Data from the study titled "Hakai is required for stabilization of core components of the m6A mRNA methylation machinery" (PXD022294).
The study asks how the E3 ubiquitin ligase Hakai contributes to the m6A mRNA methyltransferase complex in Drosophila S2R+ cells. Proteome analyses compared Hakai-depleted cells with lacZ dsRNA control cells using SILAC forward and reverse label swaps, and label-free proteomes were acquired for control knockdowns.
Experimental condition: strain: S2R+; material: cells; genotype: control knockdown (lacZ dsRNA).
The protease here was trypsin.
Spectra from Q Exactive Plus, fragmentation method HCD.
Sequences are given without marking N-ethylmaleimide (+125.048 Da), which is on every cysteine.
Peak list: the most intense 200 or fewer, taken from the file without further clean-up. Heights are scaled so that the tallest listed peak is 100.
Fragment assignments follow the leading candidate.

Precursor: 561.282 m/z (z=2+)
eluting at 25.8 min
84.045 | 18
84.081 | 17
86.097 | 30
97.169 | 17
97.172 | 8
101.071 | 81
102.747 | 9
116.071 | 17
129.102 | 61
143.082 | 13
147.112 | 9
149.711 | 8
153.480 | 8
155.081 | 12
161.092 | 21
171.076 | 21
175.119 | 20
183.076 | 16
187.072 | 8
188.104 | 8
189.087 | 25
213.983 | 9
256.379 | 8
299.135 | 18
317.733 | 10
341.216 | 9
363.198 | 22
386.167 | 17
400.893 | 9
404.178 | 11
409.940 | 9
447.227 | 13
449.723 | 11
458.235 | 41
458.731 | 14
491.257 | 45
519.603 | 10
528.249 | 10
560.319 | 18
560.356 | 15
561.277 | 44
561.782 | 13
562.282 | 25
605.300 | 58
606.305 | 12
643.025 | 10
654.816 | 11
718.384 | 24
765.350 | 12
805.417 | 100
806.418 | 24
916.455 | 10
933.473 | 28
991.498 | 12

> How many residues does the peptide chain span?
11 residues in total.

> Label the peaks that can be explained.
m/z 175.119: y1 +R
m/z 363.198: y3 +TS
m/z 491.257: y5 +GA
m/z 605.300: y6 +N
m/z 718.384: y7 +L
m/z 805.417: y8 +S
m/z 933.473: y9 +Q
m/z 189.087: b2 +ST
m/z 404.178: b4 +QS
m/z 916.455: y9-NH3
m/z 458.235: y9-H2O^2+
m/z 171.076: b2-H2O
m/z 299.135: b3-H2O
m/z 386.167: b4-H2O
m/z 161.092: a2
m/z 561.277: prec^2+
m/z 84.045: imm Q-NH3
m/z 86.097: imm L/I
m/z 101.071: imm Q
m/z 561.782: prec^2+ M+1
m/z 606.305: y6 M+1
m/z 806.418: y8 M+1

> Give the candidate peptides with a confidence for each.
1. STQSLNGATSR [confident]

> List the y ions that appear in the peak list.
y1, y3, y5, y6, y7, y8 and y9.

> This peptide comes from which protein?
Golgin-245 (Golgin245, Q9W1R3), residues 82 to 92.

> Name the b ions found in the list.
b2 and b4.

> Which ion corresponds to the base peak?
The signal at m/z 805.417 corresponds to y8, namely the last 8 residues (SLNGATSR), charge 1+.